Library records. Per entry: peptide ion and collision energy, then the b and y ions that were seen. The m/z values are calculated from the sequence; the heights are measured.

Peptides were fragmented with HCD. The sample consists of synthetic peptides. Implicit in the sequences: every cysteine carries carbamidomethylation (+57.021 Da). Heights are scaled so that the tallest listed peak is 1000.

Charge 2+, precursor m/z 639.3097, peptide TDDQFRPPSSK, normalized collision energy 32
147.113 ... 299 y1+
217.082 ... 611 b2+
234.145 ... 381 y2+
258.145 ... 25 y5++
321.177 ... 41 y3+
332.109 ... 323 b3+
382.172 ... 39 b6++
418.230 ... 147 y4+
430.698 ... 54 b7++
460.167 ... 167 b4+
473.759 ... 332 y8++
515.282 ... 1000 y5+
531.272 ... 801 y9++
588.786 ... 317 y10++
607.236 ... 55 b5+
671.383 ... 571 y6+
763.337 ... 713 b6+
818.452 ... 692 y7+
860.390 ... 42 b7+
946.510 ... 286 y8+
1044.474 ... 234 b9+
1061.537 ... 558 y9+
1131.506 ... 180 b10+
1176.564 ... 140 y10+

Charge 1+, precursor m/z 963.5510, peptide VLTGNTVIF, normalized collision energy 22
213.160 ... 11 b2+
279.170 ... 9 y2+
314.207 ... 22 b3+
479.286 ... 10 y4+
485.272 ... 174 b5+
586.320 ... 368 b6+
593.329 ... 20 y5+
650.351 ... 164 y6+
685.388 ... 1000 b7+
751.398 ... 148 y7+
798.472 ... 776 b8+
864.483 ... 12 y8+

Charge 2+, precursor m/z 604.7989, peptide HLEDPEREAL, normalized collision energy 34
132.102 ... 17 y1+
203.139 ... 7 y2+
251.150 ... 573 b2+
380.193 ... 49 b3+
439.212 ... 10 b7++
488.283 ... 49 y4+
495.220 ... 258 b4+
503.733 ... 43 b8++
539.252 ... 74 b9++
617.325 ... 8 y5+
714.378 ... 1000 y6+
721.315 ... 9 b6+
829.405 ... 137 y7+
958.448 ... 530 y8+
1071.532 ... 352 y9+

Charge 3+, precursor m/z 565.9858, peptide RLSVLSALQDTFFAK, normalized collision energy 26
147.113 ... 33 y1+
183.113 ... 4 y3++
218.150 ... 52 y2+
285.192 ... 16 b5++
328.708 ... 62 b6++
357.224 ... 7 b3+
364.227 ... 86 b7++
365.218 ... 77 y3+
420.769 ... 40 b8++
428.714 ... 63 y7++
456.293 ... 177 b4+
484.798 ... 5 b9++
485.256 ... 90 y8++
512.287 ... 67 y4+
520.774 ... 7 y9++
542.311 ... 17 b10++
569.377 ... 195 b5+
592.835 ... 20 b11++
613.334 ... 135 y5+
656.409 ... 226 b6+
727.446 ... 1000 b7+
728.361 ... 378 y6+
840.530 ... 204 b8+
856.420 ... 660 y7+
968.589 ... 11 b9+
969.504 ... 165 y8+
1040.541 ... 42 y9+
1127.573 ... 47 y10+

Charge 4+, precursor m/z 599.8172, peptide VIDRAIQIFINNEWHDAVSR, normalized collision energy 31
175.119 ... 178 y1+
213.160 ... 161 b2+
242.648 ... 17 b4++
262.151 ... 124 y2+
278.166 ... 31 b5++
334.708 ... 50 b6++
342.675 ... 63 y6++
361.219 ... 65 y3+
398.737 ... 358 b7++
432.257 ... 212 y4+
435.714 ... 96 y7++
455.279 ... 101 b8++
484.288 ... 47 b4+
496.572 ... 43 y12+++
534.267 ... 21 y13+++
547.283 ... 387 y5+
555.325 ... 177 b5+
557.257 ... 197 y9++
614.279 ... 1000 y10++
668.409 ... 492 b6+
670.821 ... 980 y11++
684.342 ... 524 y6+
690.361 ... 24 y17+++
728.703 ... 534 y18+++
744.355 ... 896 y12++
766.398 ... 289 y19+++
796.468 ... 877 b7+
800.897 ... 344 y13++
864.926 ... 57 y14++
870.422 ... 378 y7+
909.552 ... 402 b8+
999.464 ... 96 y8+
1056.620 ... 134 b9+
1113.507 ... 84 y9+
1227.550 ... 139 y10+
1340.634 ... 21 y11+

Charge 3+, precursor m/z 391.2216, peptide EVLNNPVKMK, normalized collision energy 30
147.113 ... 848 y1+
229.118 ... 69 b2+
278.153 ... 217 y2+
301.688 ... 102 y5++
358.710 ... 100 y6++
406.248 ... 239 y3+
415.731 ... 275 y7++
472.273 ... 362 y8++
505.317 ... 88 y4+
602.369 ... 1000 y5+
716.412 ... 265 y6+
830.455 ... 90 y7+

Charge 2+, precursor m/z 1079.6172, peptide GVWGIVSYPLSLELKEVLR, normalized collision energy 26
175.119 ... 75 y1+
288.203 ... 18 y2+
343.176 ... 20 b3+
387.271 ... 21 y3+
400.198 ... 271 b4+
513.282 ... 303 b5+
516.314 ... 66 y4+
612.350 ... 255 b6+
644.409 ... 20 y5+
699.382 ... 136 b7+
730.430 ... 16 y12++
757.493 ... 53 y6+
773.946 ... 98 y13++
823.480 ... 183 y14++
862.446 ... 111 b8+
880.022 ... 68 y15++
886.536 ... 47 y7+
908.533 ... 166 y16++
999.620 ... 27 y8+
1001.572 ... 345 y17++
1072.583 ... 18 b10+
1086.652 ... 49 y9+
1296.789 ... 1000 y11+
1459.852 ... 192 y12+
1546.884 ... 345 y13+
1645.952 ... 163 y14+

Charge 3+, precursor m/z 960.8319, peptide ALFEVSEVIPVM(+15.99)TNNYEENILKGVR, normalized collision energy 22
175.119 ... 30 y1+
185.128 ... 66 b2+
331.209 ... 26 y3+
332.197 ... 107 b3+
343.240 ... 11 y6++
461.239 ... 235 b4+
560.308 ... 170 b5+
647.340 ... 57 b6+
775.402 ... 13 y13++
776.383 ... 93 b7+
848.920 ... 43 y14++
875.451 ... 178 b8+
898.454 ... 21 y15++
946.980 ... 1000 y16++
988.535 ... 92 b9+
1003.522 ... 458 y17++
1053.057 ... 276 y18++
1117.578 ... 150 y19++
1161.094 ... 485 y20++
1210.628 ... 148 y21++
1275.149 ... 55 y22++
1275.643 ... 94 b22++
1348.684 ... 38 y23++